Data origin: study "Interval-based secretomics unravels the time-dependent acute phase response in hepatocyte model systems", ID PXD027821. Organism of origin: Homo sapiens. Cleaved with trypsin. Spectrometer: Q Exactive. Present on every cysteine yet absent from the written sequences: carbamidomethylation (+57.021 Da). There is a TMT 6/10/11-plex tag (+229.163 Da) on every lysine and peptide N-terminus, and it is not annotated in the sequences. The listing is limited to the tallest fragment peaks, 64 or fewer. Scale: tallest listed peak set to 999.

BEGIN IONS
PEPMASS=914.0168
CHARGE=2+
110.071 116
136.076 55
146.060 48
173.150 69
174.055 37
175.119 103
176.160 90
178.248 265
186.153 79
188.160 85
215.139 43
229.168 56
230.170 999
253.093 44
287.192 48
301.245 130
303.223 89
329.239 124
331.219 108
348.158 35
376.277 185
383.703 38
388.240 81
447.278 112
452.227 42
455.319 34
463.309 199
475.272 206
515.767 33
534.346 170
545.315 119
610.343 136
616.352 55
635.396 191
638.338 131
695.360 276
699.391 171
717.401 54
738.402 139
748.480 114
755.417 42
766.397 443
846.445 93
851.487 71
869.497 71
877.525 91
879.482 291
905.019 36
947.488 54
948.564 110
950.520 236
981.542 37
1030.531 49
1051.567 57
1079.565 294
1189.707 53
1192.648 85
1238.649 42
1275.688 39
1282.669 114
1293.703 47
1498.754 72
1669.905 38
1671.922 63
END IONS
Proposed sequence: TGSYGALAEITASK
Certainty: very high
Mods: only the fixed ones; Molecular formula: C75[13C]8H137N17[15N]2O26; Matched intensity: 67%; Protein: Protein phosphatase 1 regulatory subunit 12A (PPP1R12A, O14974); Protein positions: 443-456; Taxon: Homo sapiens
Peak annotations: 136.076: imm(Y), 215.139: internal-IT, 230.170: tag ion, 303.223: a1, 331.219: b1, 376.277: y1, 388.240: b2, 447.278: a3, 463.309: y2, 475.272: b3, 534.346: y3, 610.343: a4, 635.396: y4, 638.338: b4, 695.360: b5, 738.402: a6, 748.480: y5, 766.397: b6, 851.487: a7, 877.525: y6, 879.482: b7, 905.019: precursor-H2O^2, 948.564: y7, 950.520: b8, 1051.567: a9, 1079.565: b9, 1189.707: y10, 1192.648: b10, 1275.688: b11-H2O, 1293.703: b11